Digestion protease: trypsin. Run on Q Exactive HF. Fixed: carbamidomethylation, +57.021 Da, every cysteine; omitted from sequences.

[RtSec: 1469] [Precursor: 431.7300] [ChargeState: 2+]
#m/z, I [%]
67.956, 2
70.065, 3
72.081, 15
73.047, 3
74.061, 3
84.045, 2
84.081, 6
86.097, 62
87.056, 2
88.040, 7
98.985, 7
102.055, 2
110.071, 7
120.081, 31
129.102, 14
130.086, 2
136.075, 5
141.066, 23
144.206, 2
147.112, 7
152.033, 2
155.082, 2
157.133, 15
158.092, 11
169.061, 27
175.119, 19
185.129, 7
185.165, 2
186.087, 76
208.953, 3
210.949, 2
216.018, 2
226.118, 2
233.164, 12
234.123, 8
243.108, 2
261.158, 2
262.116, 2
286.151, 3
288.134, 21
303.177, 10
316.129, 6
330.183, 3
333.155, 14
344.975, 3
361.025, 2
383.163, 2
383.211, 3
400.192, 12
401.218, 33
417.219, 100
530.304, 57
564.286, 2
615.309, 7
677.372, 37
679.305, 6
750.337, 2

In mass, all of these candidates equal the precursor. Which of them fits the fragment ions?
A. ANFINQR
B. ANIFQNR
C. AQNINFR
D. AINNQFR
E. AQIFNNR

A, namely ANFINQR.

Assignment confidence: firm, 99%
Marked peaks: 84.045 imm(Q-NH3); 86.097 imm(L/I); 87.056 imm(N); 120.081 imm(F); 158.092 a2; 169.061 b2-NH3; 175.119 y1; 186.087 b2; 233.164 internal FI-CO; 234.123 internal NF-CO; 243.108 internal NQ; 261.158 internal FI; 262.116 internal NF; 286.151 y2-NH3; 303.177 y2; 316.129 b3-NH3; 333.155 b3; 400.192 y3-NH3; 417.219 y3; 530.304 y4; 677.372 y5